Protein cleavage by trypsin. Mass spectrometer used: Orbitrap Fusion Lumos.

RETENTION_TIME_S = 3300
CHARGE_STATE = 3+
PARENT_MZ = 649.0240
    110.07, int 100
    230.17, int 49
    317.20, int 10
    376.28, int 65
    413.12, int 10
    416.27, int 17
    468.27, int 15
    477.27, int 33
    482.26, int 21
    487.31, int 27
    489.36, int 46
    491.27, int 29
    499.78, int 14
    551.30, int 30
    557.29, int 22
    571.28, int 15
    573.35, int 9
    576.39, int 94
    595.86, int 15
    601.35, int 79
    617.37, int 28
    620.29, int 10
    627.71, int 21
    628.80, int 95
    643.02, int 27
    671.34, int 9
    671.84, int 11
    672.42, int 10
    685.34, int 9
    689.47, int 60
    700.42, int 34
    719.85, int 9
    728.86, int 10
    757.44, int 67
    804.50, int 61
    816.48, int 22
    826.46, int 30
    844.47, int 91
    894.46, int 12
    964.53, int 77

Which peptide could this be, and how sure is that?
[TMT6plex]-SVANVGSHC[Carbamidomethyl]DLSLK[TMT6plex] (prob. 99%)

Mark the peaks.
110.07	immonium H
628.80	b10^2
576.39	y3
844.47	b7
601.35	b4
964.53	y6
757.44	b6
376.28	y1
804.50	y5
689.47	y4
230.17	whole tag
489.36	y2
700.42	b5
826.46	b7-H2O
551.30	y7^2
491.27	b8^2
643.02	prec-H2O^3
487.31	b3
816.48	a7
482.26	b8-H2O^2
416.27	b2
571.28	b9^2
728.86	b12^2
672.42	a5
620.29	b10-NH3^2
413.12	int. HC[Carbamidomethyl]D
317.20	b1
719.85	b12-H2O^2
573.35	a4
685.34	b11^2

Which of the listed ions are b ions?
b1, b2, b3, b4, b5, b6, b7, b8, b9, b10, b11 and b12.

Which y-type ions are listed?
y1, y2, y3, y4, y5, y6 and y7.

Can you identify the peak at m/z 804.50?
The signal at m/z 804.50 corresponds to y5, namely the last 5 residues (DLSLK), charge 1+.

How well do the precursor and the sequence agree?
The calculated m/z comes out at 649.0241, for an error of -0.1 ppm.